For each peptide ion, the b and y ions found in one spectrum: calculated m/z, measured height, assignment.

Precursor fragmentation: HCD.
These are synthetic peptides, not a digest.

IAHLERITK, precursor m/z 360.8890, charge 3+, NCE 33
147.113 14 y1
185.128 7 b2
248.160 11 y2
322.187 17 b3
323.698 3 y5++
360.711 5 b6++
380.240 15 y6++
417.253 1 b7++
448.769 58 y7++
484.288 15 y8++
517.346 10 y4
646.388 45 y5
720.415 2 b6
759.472 100 y6
896.531 2 y7

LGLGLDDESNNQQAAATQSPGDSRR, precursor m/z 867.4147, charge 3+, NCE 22
171.113 16 b2
175.119 2 y1
209.630 12 y3++
284.197 24 b3
341.218 47 b4
344.180 30 y6++
387.696 31 y7++
418.252 14 y3
451.726 11 y8++
454.302 38 b5
502.249 30 y9++
537.768 21 y10++
569.329 22 b6
573.286 20 y11++
608.805 17 y12++
672.834 10 y13++
684.356 11 b7
736.864 7 y14++
793.885 12 y15++
813.399 8 b8
850.907 21 y16++
894.423 45 y17++
900.431 2 b9
958.944 24 y18++
1016.457 37 y19++
1073.971 100 y20++
1130.513 26 y21++
1159.024 71 y22++
1213.563 1 b24++
1215.566 6 y23++
1216.603 3 y12
1244.076 9 y24++
1256.575 2 b12
1384.634 1 b13
1455.671 2 b14
1526.708 2 b15
1597.745 2 b16

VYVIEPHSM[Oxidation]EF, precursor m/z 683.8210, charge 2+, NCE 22
166.086 5 y1
263.139 100 b2
295.129 1 y2
362.207 47 b3
442.164 1 y3
446.679 1 y7++
475.292 9 b4
503.221 3 y8++
529.196 1 y4
552.755 20 y9++
601.282 24 b10++
604.334 8 b5
634.287 10 y10++
666.255 5 y5
701.387 1 b6
763.308 43 y6
838.446 1 b7
892.351 28 y7
1005.435 51 y8
1072.513 1 b9
1104.503 53 y9
1201.556 1 b10
1267.566 5 y10

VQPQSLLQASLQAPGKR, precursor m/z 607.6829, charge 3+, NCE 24
175.119 1 y1
228.134 26 b2
264.666 1 y5++
325.187 1 b3
328.696 1 y6++
428.754 1 y8++
457.288 2 y4
464.272 1 y9++
528.325 2 y5
584.844 1 y11++
641.385 1 y12++
653.362 1 b6
656.384 1 y6
684.902 4 y13++
748.931 1 y14++
769.468 1 y7
797.457 100 y15++
856.500 1 y8
861.487 1 y16++
927.537 1 y9
1055.596 1 y10
1168.680 1 y11
1368.796 1 y13

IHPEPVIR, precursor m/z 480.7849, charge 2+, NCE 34
175.119 9 y1
242.666 1 y4++
251.150 42 b2
288.203 1 y2
348.203 1 b3
355.713 3 y6++
387.271 1 y3
424.243 7 y7++
477.246 1 b4
484.324 27 y4
613.367 3 y5
673.367 1 b6
710.420 100 y6
847.478 1 y7

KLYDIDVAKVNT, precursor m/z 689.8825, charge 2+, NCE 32
120.066 11 y1
234.108 75 y2
242.186 64 b2
333.177 20 y3
374.697 1 b6++
405.250 51 b3
424.232 3 b7++
430.248 1 y8++
459.750 2 b8++
461.272 78 y4
520.277 69 b4
523.798 6 b9++
532.309 58 y5
573.332 56 b10++
630.353 41 b11++
631.377 29 y6
633.361 42 b5
746.404 39 y7
748.388 49 b6
847.456 49 b7
859.488 21 y8
918.493 100 b8
974.515 23 y9
1046.588 37 b9
1137.579 50 y10
1145.656 26 b10
1250.663 18 y11
1259.699 1 b11

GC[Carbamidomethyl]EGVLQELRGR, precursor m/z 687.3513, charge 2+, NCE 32
175.119 21 y1
218.059 41 b2
232.140 24 y2
347.102 14 b3
404.123 20 b4
436.259 10 y7++
501.326 23 y4
503.192 16 b5
514.304 100 y9++
578.825 14 y10++
616.276 8 b6
630.368 6 y5
658.841 13 y11++
758.427 13 y6
871.511 19 y7
873.377 5 b8
1027.601 9 y9
1142.562 10 b10
1199.584 11 b11

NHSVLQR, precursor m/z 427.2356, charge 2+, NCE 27
175.119 12 y1
252.109 54 b2
303.178 2 y2
339.141 4 b3
370.214 29 y6++
416.262 11 y3
515.330 16 y4
602.362 100 y5
739.421 3 y6

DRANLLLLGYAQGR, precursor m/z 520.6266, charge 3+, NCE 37
172.090 1 b3++
175.119 14 y1
229.111 1 b4++
232.140 5 y2
272.135 1 b2
285.653 2 b5++
297.653 1 y5++
342.195 3 b6++
343.172 5 b3
360.199 10 y3
382.706 1 y7++
398.737 1 b7++
431.236 26 y4
455.279 1 b8++
457.215 17 b4
570.299 57 b5
594.299 22 y5
651.321 100 y6
683.383 62 b6
764.405 34 y7
796.468 47 b7
877.489 13 y8
909.552 2 b8
966.573 6 b9
990.573 1 y9